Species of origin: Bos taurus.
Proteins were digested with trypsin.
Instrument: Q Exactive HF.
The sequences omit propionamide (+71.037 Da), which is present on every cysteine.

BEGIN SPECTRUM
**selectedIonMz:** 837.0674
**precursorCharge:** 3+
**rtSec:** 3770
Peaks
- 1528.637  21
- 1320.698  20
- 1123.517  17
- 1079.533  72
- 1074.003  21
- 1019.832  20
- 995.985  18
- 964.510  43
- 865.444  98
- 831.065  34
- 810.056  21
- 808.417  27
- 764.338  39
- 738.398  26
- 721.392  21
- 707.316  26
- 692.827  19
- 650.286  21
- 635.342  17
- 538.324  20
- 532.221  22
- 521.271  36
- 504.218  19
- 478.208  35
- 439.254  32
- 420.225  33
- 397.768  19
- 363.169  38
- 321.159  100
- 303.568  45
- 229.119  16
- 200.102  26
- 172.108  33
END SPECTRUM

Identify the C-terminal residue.
Lysine, K.

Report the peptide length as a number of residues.
It has 21 residues.

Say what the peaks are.
321.159 y_2, 865.444 y_8, 1079.533 y_10, 964.510 y_9, 764.338 b_12-18(2+), 363.169 b_3, 521.271 y_4, 478.208 int. YWQ, 831.065 precursor-18(3+), 172.108 a_2, 420.225 y_3, 808.417 y_7, 707.316 b_11-17(2+), 200.102 b_2, 532.221 b_4-17, 1074.003 y_18(2+), 1528.637 b_12-17, 650.286 b_10-18(2+), 721.392 y_6, 1320.698 y_12, 229.119 int. LD

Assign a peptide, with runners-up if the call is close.
QAYWQIHM(+15.99)DQLDVGSSLTVCK
Match confidence: very strong

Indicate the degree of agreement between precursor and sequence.
Theoretical m/z = 837.0665, thus error = +1.1 ppm.

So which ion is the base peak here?
At m/z 321.159 the ion is y_2, which denotes the last 2 residues (CK), charge 1+.